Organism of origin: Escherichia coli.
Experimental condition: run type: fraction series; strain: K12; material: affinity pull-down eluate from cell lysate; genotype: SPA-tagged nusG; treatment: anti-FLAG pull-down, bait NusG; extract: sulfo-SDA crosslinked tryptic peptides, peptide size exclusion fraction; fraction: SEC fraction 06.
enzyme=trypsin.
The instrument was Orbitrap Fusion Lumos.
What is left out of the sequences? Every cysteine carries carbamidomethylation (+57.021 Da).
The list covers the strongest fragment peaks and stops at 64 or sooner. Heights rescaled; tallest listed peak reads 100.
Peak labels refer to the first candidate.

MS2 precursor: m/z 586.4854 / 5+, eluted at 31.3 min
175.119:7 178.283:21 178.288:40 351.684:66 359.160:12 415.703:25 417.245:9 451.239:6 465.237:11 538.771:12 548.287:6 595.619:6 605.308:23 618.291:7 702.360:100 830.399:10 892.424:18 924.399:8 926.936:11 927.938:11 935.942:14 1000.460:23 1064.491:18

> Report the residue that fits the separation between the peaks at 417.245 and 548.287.
The spacing of 131.042 matches methionine (M), whose residue mass is 131.040.

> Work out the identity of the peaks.
175.12 -> y1 +R | 417.25 -> y3 +IE | 548.29 -> y4 +M | 605.31 -> y5 +G | 702.36 -> y6 +P | 351.68 -> y6++ | 926.94 -> y16++ | 618.29 -> y16+++ | 359.16 -> b5++ | 830.40 -> b6 +I | 415.70 -> b6++ | 465.24 -> b7++ +V | 538.77 -> b8++ +F | 892.42 -> b14++ | 935.94 -> b15++ +S | 1000.46 -> b16++ +E | 1064.49 -> b17++ +Q

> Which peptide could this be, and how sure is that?
MRHYEIVFMVHPDQSEQVPGMIER
Estimated confidence: 99%

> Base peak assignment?
The peak at m/z 702.360 comes from y6, that is, the last 6 residues (PGMIER), charge 1+.

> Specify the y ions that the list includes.
y1, y3, y4, y5, y6 and y16.